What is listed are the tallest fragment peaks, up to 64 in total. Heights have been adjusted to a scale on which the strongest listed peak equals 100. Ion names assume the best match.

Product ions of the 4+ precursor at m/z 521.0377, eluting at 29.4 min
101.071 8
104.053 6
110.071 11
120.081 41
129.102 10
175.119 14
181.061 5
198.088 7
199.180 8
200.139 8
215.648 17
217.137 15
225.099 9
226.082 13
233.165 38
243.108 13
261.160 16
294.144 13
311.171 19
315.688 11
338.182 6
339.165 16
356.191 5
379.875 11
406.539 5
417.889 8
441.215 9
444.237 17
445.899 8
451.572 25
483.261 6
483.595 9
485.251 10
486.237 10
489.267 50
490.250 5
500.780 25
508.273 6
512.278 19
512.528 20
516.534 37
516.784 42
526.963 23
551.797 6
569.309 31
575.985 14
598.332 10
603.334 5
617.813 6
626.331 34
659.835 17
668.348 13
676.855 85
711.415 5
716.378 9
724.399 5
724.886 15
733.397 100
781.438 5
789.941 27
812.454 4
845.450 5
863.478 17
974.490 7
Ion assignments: [(101.071, "a1"), (110.071, "H immonium"), (120.081, "F immonium"), (175.119, "y1"), (215.648, "y3++"), (225.099, "b2-H2O"), (226.082, "b2-NH3"), (233.165, "int IF-CO"), (243.108, "b2"), (261.160, "int IF"), (315.688, "y5++"), (338.182, "b3-H2O"), (339.165, "b3-NH3"), (356.191, "b3"), (379.875, "y9+++"), (417.889, "y10+++"), (444.237, "y7++"), (451.572, "y11+++"), (485.251, "b4-H2O"), (486.237, "b4-NH3"), (489.267, "y12+++"), (500.780, "y8++"), (516.534, "prec-H2O++++"), (516.784, "prec-NH3++++"), (526.963, "y13+++"), (569.309, "y9++"), (575.985, "y14+++"), (598.332, "b5-H2O"), (617.813, "y10-NH3++"), (626.331, "y10++"), (668.348, "y11-NH3++"), (676.855, "y11++"), (711.415, "b6-H2O"), (724.886, "y12-NH3++"), (733.397, "y12++"), (789.941, "y13++"), (863.478, "y14++")]
Rank 1: QNIFILTNHLQEAEVRR (99%)
Matched intensity: 78%
Bond coverage: 12 of 16
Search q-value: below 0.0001
Precursor neutral mass: 2080.122 Da

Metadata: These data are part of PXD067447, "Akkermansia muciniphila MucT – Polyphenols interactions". The sample material stems from Akkermansia muciniphila ATCC BAA-835. The sample: strain: MucT (ATCC BAA-835); material: cells; medium: basal medium; treatment: vehicle control; time: 21 h. The proteins had been digested by trypsin. Spectra were acquired by HCD fragmentation; the instrument was Orbitrap Exploris 480.